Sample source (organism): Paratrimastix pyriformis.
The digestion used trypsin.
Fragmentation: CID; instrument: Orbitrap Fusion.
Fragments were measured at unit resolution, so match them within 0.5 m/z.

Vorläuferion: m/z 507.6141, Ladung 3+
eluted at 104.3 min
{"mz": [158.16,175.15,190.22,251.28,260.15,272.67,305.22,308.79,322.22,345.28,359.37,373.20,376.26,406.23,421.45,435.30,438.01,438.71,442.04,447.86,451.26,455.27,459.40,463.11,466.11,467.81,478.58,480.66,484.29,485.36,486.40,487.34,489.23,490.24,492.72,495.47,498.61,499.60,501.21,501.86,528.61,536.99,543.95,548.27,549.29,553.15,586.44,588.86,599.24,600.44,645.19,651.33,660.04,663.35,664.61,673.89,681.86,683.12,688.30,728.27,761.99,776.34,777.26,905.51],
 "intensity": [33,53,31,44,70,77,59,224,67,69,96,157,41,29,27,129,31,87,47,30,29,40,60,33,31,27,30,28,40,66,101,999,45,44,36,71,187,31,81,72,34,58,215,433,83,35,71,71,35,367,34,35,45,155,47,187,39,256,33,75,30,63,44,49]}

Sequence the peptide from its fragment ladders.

The precursor ion (m/z 507.6141, charge 3+) has a neutral mass of 1519.820 Da.

With water plus a proton (19.018) as the starting point, the y ladder from the C-terminus reads:
y1 175.15: +156.13 = R
y2 322.22: +147.07 = F
y3 435.30: +113.08 = L/I
y4 548.27: +112.97 = L/I
y5 663.35: +115.08 = D
y6 776.34: +112.99 = L/I
y7 905.51: +129.17 = E
Final y -> MH+: 615.32 = residues not identified by this step

b ladder from the N-terminus, baseline proton = 1.007:
b1 345.28: +344.27 = D with the terminal +229.16
b2 501.21: +155.93 = R

b 501.21 plus y 905.51 differs from the neutral mass plus two protons by 115.12 = D

Peptide matched to the spectrum: [TMT6plex]-DRDELDLIFR, computed mass 1519.820 Da. The masses do not tell L from I, so that choice is not read from the ladders.

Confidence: secure, 99%
Fragment matches:
mz,ion
487.34,b6^2
548.27,y4
600.44,b8^2
308.79,b3^2
543.95,b7^2
673.89,b9^2
373.20,b4^2
663.35,y5
435.30,y3
549.29,y4 M+1
501.21,b2
588.86,y9^2
345.28,b1
322.22,y2
776.34,y6
175.15,y1
905.51,y7
484.29,b2-NH3